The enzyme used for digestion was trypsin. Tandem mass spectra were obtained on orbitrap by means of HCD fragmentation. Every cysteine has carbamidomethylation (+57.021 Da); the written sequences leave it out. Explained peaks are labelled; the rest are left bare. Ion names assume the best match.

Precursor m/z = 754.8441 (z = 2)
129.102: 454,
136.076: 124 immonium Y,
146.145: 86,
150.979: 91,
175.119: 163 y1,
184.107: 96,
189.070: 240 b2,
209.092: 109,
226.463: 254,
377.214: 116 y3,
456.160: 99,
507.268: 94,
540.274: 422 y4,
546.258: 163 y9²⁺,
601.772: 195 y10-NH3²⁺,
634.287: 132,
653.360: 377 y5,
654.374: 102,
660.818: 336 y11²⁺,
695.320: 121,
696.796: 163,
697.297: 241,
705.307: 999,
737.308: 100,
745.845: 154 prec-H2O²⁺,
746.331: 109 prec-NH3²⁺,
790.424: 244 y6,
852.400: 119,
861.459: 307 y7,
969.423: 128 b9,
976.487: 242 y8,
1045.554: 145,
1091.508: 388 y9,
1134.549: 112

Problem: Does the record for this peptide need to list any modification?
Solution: No, none.

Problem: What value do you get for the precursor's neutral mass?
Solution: It comes to 1507.674 Da, via (m/z − 1.00728) × 2.

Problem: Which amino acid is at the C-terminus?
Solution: Arginine [R].

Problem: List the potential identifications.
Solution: GMTQDDAHIYTTR
Match probability: 99%

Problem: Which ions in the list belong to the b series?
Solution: b2 and b9.

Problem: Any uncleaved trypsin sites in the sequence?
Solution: No.